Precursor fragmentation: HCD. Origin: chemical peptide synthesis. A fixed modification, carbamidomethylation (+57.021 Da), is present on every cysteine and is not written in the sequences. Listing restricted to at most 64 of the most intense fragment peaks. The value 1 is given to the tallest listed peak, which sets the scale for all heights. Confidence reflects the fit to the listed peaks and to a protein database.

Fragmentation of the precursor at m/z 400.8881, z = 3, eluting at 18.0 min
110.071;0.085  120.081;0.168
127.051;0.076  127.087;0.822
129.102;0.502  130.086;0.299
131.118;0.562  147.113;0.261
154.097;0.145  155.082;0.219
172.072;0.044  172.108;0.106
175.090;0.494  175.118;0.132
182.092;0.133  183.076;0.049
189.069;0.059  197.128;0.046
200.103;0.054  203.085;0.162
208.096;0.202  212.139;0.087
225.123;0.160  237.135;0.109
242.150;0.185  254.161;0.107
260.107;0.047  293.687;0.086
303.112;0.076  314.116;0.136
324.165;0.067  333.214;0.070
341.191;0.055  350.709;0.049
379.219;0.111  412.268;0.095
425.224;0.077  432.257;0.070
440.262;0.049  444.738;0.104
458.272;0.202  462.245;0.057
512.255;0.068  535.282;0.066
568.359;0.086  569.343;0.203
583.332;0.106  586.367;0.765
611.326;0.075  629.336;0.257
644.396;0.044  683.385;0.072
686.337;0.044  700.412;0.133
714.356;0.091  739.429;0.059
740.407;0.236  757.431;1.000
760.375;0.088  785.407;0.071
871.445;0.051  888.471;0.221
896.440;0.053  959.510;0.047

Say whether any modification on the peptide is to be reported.
None.

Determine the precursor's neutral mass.
1199.642 Da, found by subtracting 1.00728 from the m/z and multiplying the difference by 3.

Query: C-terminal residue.
Lysine, written K.

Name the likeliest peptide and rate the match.
LQAMGNPRSVK
Probability correct: 99%

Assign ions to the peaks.
y1-H2O = 129.10 | y1-NH3 = 130.09 | y1 = 147.11 | internal GN = 172.07 | internal QA-CO = 172.11 | internal AM-CO = 175.09 | internal MG = 189.07 | internal QA = 200.10 | internal AM = 203.09 | b2-NH3 = 225.12 | b2 = 242.15 | internal PR = 254.16 | internal AMG = 260.11 | y5(2+) = 293.69 | internal MGN = 303.11 | y3 = 333.21 | internal PRS = 341.19 | y6(2+) = 350.71 | y7(2+) = 379.22 | internal GNPR = 425.22 | internal PRSV = 440.26 | y8(2+) = 444.74 | y10-H2O(2+) = 535.28 | y5-H2O = 568.36 | y5-NH3 = 569.34 | y5 = 586.37 | y6-NH3 = 683.39 | y6 = 700.41 | y7-NH3 = 740.41 | y7 = 757.43 | y8-NH3 = 871.45 | y8 = 888.47 | y9 = 959.51

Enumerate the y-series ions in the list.
y1, y3, y5, y6, y7, y8 and y9.